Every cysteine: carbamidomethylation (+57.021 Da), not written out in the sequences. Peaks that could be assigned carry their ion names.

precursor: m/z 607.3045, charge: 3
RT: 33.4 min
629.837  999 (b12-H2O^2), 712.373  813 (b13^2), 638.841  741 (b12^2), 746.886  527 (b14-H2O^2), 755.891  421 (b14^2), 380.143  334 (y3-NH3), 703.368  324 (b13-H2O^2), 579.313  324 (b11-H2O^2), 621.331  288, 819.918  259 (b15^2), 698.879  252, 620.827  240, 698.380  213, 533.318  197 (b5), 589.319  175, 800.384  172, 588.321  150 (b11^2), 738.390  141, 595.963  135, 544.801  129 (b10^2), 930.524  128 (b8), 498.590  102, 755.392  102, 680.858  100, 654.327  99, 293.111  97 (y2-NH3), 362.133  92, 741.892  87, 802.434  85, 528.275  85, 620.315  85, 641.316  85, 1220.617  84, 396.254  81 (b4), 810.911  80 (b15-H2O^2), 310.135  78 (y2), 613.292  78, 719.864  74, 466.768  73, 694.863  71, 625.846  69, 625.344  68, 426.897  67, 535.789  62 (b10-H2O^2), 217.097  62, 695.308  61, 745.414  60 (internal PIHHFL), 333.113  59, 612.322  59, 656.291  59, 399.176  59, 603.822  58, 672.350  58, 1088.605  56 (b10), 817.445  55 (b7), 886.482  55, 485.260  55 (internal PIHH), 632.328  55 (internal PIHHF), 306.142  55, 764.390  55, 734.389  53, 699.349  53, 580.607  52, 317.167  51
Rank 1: GKPIHHFLGTSTFSQY - confident
Mods: none
Molecular formula: C85H122N22O23
Theoretical neutral mass: 1818.9053 Da
Intensity explained: 60%
Bond coverage: 10 of 15
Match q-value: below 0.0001
Organism: Homo sapiens
Neutral mass: 1818.892 Da
Residues whose order the peaks leave open: G1-I4, H6-F7, G9-T10

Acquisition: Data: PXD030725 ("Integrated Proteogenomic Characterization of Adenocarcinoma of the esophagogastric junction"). Sample origin: Homo sapiens. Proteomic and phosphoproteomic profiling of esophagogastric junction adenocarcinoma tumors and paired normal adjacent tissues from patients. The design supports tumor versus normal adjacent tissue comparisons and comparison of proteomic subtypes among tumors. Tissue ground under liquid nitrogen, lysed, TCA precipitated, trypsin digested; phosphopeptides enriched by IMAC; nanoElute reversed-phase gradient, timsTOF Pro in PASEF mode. Sample conditions: material: esophagogastric junction tissue. Enzyme used for proteolysis: trypsin.